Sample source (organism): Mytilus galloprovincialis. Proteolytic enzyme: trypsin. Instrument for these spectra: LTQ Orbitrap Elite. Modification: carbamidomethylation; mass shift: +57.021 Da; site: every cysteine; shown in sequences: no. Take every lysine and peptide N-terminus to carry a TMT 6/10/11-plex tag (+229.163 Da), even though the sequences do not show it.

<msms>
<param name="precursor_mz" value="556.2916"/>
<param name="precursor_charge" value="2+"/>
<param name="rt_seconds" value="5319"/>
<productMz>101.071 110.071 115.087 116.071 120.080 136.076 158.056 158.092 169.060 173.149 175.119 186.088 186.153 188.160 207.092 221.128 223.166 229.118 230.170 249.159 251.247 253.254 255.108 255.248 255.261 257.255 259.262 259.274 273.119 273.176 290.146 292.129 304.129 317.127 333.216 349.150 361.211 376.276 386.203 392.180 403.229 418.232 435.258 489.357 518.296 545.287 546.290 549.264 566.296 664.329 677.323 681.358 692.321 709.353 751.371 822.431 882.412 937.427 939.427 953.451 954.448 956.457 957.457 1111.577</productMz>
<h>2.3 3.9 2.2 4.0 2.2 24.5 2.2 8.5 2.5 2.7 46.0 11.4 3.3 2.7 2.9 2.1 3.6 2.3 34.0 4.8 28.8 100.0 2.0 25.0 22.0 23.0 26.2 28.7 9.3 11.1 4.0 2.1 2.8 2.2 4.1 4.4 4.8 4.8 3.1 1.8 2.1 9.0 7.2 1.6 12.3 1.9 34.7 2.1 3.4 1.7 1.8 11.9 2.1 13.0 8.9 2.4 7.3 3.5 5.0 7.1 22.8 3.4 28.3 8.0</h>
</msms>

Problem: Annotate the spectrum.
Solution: 175.119 is y1, 290.146 is y2, 403.229 is y3, 566.296 is y4, 751.371 is y6, 361.211 is b1, 418.232 is b2, 546.290 is b3, 709.353 is b4, 822.431 is b5, 158.092 is y1-17, 273.119 is y2-17, 386.203 is y3-17, 549.264 is y4-17, 677.323 is y5-17, 692.321 is b4-17, 333.216 is a1, 518.296 is a3, 681.358 is a4, 1111.577 is precursor, 349.150 is int. GQY, 392.180 is int. YLD, 101.071 is immonium Q, 136.076 is immonium Y, 230.170 is tag ion

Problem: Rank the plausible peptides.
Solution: MGQYLDR
Confidence: 99%

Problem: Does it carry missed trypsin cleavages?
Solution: Zero missed sites.